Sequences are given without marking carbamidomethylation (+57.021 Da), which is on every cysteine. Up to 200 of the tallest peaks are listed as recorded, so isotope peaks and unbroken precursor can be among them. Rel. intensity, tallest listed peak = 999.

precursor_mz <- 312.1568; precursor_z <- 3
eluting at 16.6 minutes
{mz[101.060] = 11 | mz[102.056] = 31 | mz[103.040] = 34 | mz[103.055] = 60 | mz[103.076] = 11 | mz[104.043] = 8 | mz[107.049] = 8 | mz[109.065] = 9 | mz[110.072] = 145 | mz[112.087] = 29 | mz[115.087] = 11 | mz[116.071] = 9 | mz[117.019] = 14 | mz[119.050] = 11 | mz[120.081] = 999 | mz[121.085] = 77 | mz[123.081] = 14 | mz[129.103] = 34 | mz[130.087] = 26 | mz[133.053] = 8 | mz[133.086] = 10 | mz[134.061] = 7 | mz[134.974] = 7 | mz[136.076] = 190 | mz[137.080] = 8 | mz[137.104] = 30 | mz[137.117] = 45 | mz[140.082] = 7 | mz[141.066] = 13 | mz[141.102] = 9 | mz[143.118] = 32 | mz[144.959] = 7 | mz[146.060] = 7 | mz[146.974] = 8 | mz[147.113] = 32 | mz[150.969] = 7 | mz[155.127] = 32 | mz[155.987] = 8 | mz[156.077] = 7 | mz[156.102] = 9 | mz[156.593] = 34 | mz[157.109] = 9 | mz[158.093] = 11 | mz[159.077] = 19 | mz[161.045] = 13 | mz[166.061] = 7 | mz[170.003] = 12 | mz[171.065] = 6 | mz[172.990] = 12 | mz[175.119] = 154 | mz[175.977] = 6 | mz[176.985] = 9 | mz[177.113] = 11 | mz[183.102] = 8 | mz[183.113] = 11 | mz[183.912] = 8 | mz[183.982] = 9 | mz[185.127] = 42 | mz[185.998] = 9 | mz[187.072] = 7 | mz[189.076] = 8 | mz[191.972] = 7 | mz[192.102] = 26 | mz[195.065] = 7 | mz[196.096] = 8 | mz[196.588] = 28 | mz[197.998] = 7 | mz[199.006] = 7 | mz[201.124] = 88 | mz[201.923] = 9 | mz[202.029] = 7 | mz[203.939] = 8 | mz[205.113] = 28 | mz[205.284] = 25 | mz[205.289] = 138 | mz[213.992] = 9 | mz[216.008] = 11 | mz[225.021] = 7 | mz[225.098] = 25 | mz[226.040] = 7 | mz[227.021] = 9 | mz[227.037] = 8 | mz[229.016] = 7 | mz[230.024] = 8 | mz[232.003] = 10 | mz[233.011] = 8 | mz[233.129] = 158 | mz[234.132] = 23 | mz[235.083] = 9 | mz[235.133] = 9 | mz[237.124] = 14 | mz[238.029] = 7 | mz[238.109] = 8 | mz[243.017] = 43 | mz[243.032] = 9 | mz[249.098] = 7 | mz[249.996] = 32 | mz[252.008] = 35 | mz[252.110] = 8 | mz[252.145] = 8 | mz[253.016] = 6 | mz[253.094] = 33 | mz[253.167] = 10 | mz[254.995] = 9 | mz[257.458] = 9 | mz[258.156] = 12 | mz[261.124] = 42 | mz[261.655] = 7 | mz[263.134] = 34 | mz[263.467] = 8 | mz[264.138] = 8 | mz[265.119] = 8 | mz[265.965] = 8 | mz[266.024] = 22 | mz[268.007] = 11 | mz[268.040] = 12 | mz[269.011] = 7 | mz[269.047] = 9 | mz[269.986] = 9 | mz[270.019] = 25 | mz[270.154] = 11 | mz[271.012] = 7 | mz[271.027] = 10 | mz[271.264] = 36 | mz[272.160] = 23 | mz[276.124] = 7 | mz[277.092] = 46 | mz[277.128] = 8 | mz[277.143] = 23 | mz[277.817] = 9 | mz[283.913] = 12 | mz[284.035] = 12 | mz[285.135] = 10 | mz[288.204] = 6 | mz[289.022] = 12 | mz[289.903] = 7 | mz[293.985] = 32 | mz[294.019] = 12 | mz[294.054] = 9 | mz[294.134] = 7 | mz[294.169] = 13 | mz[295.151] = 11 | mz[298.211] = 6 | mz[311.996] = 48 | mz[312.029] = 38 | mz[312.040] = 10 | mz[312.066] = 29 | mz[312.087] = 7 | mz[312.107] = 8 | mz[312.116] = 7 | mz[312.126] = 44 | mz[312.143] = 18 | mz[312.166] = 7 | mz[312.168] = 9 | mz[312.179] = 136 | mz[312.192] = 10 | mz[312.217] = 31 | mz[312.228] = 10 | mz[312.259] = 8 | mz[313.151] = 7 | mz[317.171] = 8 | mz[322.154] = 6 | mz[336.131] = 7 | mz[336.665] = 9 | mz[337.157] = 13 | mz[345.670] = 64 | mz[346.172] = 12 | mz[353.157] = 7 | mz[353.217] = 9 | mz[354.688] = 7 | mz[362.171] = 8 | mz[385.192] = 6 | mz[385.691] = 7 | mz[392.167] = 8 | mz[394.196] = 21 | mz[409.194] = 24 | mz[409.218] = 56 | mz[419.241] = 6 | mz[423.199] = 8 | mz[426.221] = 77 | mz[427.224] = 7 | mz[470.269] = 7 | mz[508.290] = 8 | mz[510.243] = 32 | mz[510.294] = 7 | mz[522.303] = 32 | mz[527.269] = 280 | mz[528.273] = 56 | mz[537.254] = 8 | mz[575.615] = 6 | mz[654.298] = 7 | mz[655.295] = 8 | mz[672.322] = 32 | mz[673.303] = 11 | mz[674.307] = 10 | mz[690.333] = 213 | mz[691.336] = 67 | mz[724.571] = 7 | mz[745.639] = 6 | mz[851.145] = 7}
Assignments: 175.119: y1 | 156.593: y2++ | 426.221: y3 | 527.269: y4 | 690.333: y5 | 345.670: y5++ | 394.196: y6++ | 263.134: y6+++ | 157.109: y1-H2O | 158.093: y1-NH3 | 294.169: y2-H2O | 295.151: y2-NH3 | 409.194: y3-NH3 | 510.243: y4-NH3 | 672.322: y5-H2O | 673.303: y5-NH3 | 336.665: y5-H2O++ | 337.157: y5-NH3++ | 385.192: y6-H2O++ | 233.129: internal PY-CO | 237.124: internal YT-CO | 252.110: internal NH | 261.124: internal PY | 265.119: internal YT | 353.157: internal TNH | 362.171: internal PYT | 110.072: imm H | 112.087: imm R-NH3 | 120.081: imm F | 136.076: imm Y | 121.085: imm F 13C | 137.080: imm Y 13C | 234.132: internal PY-CO 13C | 235.133: internal PY-CO 13C2 | 263.467: y6+++ 13C | 346.172: y5++ 13C | 427.224: y3 13C | 528.273: y4 13C | 691.336: y5 13C
What it could be:
1. FPYTNHR, 99%
Molecular formula: C43H59N13O11 | Intensity explained: 53% | From protein: Phosphatidylinositol 4-phosphate 3-kinase C2 domain-containing subunit alpha (PIK3C2A, O00443) | Residues: 395-401 | Species: Homo sapiens | Observed mass: 933.449 Da | Order not shown by the fragments: none

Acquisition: The sample is from Homo sapiens. The peptides result from digestion with trypsin. Fragmentation used: HCD.